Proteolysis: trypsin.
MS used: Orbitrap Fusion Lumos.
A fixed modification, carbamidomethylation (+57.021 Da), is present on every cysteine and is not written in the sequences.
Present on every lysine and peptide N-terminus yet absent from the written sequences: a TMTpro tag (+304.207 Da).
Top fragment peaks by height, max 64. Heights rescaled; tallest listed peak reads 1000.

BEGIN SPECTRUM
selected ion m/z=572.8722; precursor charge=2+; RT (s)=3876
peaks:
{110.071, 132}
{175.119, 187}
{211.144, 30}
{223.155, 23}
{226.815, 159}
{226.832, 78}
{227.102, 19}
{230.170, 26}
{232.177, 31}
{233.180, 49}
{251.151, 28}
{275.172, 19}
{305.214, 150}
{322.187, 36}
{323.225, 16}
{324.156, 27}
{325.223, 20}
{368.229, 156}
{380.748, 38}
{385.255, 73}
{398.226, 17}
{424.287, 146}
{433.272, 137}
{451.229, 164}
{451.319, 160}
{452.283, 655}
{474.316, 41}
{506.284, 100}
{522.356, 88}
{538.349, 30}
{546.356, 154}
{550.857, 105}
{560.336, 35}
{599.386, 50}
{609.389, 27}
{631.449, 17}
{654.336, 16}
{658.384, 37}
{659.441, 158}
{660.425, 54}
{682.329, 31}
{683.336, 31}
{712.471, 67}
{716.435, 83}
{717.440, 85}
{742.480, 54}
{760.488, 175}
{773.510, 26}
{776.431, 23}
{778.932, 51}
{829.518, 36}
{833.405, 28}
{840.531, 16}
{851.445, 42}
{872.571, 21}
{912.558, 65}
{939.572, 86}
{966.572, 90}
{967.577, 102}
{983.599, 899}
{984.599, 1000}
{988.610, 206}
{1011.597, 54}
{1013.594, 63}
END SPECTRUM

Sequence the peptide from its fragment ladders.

The precursor has m/z 572.8722 and charge 2+, which gives a neutral mass of 1143.730 Da.

In the y series, reading runs from the C-terminus and begins at water plus a proton (19.018):
y1 175.119: +156.101 = R
y3 385.255: +210.136 = possibly L/I + P
y5 599.386: +214.131 = possibly L/I + T
y6 712.471: +113.085 = L/I
Taking the last y ion from MH+ leaves 432.27 = Q with the terminal +304.21

For the b series, read from the N-terminus and start from a proton (1.007):
b1 433.272: +432.265 = Q with the terminal +304.21
b2 546.356: +113.084 = L/I
b3 659.441: +113.085 = L/I
b4 760.488: +101.047 = T
From the last b ion to the whole peptide (MH+, less water): 366.24 = a gap (residues unknown)

Reading, N- to C-terminus: QLLT{210.136}R (unresolved stretches are given as masses). I and L are not distinguished.

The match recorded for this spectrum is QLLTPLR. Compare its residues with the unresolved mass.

210.136 Da is PL, whose residues add up to 210.137.
The peptide's calculated mass is 1143.730 Da.

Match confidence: 90%
Fragment matches:
- 175.12: y1
- 305.21: intact tag
- 368.23: y3-NH3
- 385.26: y3
- 433.27: b1
- 546.36: b2
- 599.39: y5
- 631.45: a3
- 659.44: b3
- 712.47: y6
- 742.48: b4-H2O
- 760.49: b4
Looks chimeric with: EILLVTHASK (3+), giving y1 451.32, y2 538.35, y3 609.39, b3 660.43, b4 773.51, b5 872.57